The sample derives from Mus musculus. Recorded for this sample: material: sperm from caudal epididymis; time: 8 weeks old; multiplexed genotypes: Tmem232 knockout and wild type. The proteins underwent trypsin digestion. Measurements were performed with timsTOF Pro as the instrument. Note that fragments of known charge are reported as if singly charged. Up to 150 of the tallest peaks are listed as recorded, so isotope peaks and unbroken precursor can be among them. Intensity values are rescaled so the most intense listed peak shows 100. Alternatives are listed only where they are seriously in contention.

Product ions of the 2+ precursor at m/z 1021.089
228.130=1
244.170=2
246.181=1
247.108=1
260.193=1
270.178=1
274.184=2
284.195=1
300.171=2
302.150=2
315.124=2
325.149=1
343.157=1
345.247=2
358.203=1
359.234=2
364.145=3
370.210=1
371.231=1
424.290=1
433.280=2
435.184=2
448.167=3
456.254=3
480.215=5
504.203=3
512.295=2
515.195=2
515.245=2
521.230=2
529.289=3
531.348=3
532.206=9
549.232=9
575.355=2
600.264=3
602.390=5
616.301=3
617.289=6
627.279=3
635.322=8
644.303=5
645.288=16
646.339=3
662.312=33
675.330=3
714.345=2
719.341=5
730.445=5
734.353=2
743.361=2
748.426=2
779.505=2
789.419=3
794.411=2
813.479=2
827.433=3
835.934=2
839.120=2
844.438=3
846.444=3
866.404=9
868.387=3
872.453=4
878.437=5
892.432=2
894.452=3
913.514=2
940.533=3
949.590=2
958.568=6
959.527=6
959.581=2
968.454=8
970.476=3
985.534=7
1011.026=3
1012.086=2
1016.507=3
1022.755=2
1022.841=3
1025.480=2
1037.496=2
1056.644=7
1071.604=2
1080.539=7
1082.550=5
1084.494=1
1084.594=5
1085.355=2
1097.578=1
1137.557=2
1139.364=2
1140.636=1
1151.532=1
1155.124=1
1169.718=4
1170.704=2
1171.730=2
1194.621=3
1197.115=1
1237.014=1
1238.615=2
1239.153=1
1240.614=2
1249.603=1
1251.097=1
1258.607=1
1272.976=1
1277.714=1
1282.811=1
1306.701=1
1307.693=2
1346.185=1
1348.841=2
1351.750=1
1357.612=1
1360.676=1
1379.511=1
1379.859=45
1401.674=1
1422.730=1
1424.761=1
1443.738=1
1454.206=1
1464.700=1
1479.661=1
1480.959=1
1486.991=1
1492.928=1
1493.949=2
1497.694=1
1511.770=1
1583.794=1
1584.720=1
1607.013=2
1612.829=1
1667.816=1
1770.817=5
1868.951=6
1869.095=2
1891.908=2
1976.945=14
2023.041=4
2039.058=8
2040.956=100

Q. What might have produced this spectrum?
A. ATFN(deam)NLPLLVQVQAVSVVK
Match probability: 0.95

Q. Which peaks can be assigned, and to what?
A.
246.181,y2
302.150,b3-H2O
345.247,y3
435.184,b4
531.348,y5
532.206,b5-NH3
549.232,b5
602.390,y6
644.303,b6-H2O
645.288,b6-NH3
662.312,b6
730.445,y7
872.453,b8
940.533,y9-NH3
985.534,b9
1012.086,prec-H2O++
1056.644,y10
1084.594,b10
1169.718,y11
1282.811,y12
1379.859,y13
1492.928,y14
1607.013,y15
1869.095,y17

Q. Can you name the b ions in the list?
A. b4, b5, b6, b8, b9 and b10.

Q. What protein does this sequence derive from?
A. Prominin-2 (Prom2, Q3UUY6), residues 354 to 372.

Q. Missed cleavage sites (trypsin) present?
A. It has none.